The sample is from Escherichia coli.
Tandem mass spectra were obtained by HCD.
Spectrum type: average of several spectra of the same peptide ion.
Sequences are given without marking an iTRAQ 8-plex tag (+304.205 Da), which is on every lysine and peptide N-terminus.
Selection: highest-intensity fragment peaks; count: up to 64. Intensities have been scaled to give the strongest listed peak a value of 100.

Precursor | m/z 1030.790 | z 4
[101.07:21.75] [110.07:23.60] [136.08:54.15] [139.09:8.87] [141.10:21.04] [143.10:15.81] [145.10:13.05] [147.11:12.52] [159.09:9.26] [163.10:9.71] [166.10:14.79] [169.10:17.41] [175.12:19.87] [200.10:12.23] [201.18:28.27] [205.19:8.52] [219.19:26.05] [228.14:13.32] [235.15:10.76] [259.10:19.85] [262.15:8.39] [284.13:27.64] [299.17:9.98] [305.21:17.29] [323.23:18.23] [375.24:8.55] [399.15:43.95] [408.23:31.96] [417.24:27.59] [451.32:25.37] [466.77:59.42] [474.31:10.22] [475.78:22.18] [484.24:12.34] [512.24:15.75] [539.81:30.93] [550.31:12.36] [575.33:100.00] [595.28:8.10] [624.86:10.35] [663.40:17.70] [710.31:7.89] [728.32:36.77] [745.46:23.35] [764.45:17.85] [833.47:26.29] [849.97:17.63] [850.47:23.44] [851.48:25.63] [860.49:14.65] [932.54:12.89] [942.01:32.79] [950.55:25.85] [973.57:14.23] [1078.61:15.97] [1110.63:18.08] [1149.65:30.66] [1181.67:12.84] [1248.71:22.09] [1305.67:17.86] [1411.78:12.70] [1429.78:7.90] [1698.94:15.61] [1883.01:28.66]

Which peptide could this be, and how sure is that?
TGSITSVQAVYVPADDLTDPSPATTFAHLDATVVLSR
Posterior probability: 99%

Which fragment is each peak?
imm. Y: 136.08
internal PADD: 399.15
y18(2+): 942.01
b9: 1149.65
y18: 1883.01
internal PAD: 284.13
b6-H2O: 833.47
b7: 950.55
b6: 851.48
imm. H: 110.07
y16(2+) iso1: 850.47
y7: 745.46
b10: 1248.71
imm. Q: 101.07
internal PA-CO: 141.10
y1: 175.12
y10: 1110.63
y25(2+): 1305.67
b5: 764.45
b4: 663.40
y16(2+): 849.97
internal PA: 169.10
whole tag: 305.21
b8: 1078.61
internal PADDL: 512.24
y16: 1698.94
y8: 860.49
y9: 973.57
internal VQ: 228.14
b7-H2O: 932.54
y11: 1181.67
b11: 1411.78
b3: 550.31
internal QA: 200.10
y4: 474.31
internal VQA: 299.17
y3: 375.24
y2: 262.15
y13: 1429.78

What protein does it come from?
ATP synthase subunit beta (atpD, P0ABB4), residues 288 to 324.

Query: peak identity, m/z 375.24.
Ion: y3. m/z: 375.24. Corresponds to the last 3 residues (LSR), charge 1+.

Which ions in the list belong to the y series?
y1, y2, y3, y4, y7, y8, y9, y10, y11, y13, y16, y18 and y25.

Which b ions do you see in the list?
b3, b4, b5, b6, b7, b8, b9, b10 and b11.